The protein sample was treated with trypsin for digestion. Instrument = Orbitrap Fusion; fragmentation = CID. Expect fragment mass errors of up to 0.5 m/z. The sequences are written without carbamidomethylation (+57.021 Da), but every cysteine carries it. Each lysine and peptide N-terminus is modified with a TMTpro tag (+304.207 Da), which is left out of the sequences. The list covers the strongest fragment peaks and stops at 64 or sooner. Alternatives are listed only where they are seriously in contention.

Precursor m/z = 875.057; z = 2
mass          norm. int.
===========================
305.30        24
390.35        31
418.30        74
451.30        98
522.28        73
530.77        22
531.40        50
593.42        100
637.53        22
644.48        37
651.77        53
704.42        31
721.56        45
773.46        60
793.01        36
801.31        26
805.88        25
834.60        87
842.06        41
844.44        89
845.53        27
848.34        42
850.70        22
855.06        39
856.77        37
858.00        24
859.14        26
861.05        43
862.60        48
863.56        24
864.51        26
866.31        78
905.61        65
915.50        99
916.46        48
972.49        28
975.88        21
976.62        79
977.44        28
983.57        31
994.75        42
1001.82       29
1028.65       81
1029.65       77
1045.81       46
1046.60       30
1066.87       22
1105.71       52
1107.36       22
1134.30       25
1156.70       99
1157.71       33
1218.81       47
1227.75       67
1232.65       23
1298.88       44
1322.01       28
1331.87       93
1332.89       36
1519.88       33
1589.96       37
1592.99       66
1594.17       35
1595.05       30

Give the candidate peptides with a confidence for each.
IILEAALQAAK (confidence 99%)

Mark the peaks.
mz,ion
390.35,a(1)
418.30,b(1)
451.30,y(1)
522.28,y(2)
531.40,b(2)
593.42,y(3)
644.48,b(3)
721.56,y(4)
773.46,b(4)
834.60,y(5)
844.44,b(5)
845.53,b(5) isotope
866.31,prec-H2O++
905.61,y(6)
915.50,b(6)
916.46,b(6) isotope
976.62,y(7)
977.44,y(7) isotope
1028.65,b(7)
1105.71,y(8)
1156.70,b(8)
1157.71,b(8) isotope
1218.81,y(9)
1227.75,b(9)
1298.88,b(10)
1331.87,y(10)
1332.89,y(10) isotope

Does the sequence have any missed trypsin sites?
No site was missed.

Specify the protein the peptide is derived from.
Golgin subfamily A member 3 (GOLGA3, Q08378), residues 776 to 786.